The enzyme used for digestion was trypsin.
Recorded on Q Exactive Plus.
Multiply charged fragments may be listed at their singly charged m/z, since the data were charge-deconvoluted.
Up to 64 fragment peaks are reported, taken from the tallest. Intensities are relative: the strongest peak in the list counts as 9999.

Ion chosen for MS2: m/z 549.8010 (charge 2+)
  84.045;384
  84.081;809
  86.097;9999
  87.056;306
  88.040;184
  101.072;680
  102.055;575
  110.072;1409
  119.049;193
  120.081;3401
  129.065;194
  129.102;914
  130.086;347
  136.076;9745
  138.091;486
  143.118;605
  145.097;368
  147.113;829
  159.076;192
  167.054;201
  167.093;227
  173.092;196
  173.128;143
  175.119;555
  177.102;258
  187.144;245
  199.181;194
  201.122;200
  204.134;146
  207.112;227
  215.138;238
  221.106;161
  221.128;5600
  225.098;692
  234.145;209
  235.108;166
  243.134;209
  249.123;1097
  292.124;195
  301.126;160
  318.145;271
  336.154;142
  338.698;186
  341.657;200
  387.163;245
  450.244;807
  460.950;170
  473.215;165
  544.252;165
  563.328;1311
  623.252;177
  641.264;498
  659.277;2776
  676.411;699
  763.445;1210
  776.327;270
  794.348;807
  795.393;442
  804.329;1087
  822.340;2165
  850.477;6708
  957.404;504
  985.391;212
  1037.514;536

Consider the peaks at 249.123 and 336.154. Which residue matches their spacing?
Delta = 87.031; match: serine (S) (residue mass 87.032).

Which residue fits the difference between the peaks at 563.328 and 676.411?
Peak-to-peak difference 113.083; matches leucine or isoleucine (L/I), residue mass 113.084.

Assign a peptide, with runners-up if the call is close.
TFSSLLFQR [99%]

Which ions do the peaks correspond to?
84.045,immonium Q-NH3
86.097,immonium L/I
101.072,immonium Q
120.081,immonium F
173.128,SL-CO internal
175.119,y1
201.122,SL internal
207.112,FS-CO internal
221.128,a2
235.108,FS internal
249.123,b2
318.145,b3-H2O
336.154,b3
450.244,y3
563.328,y4
676.411,y5
763.445,y6
850.477,y7

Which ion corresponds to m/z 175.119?
That's y1 at m/z 175.119, in other words the last residue (R), charge 1+.

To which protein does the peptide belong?
Amidohydrolase peptidase family M20D (Fjoh_4603, A5FB23), residues 417 to 425.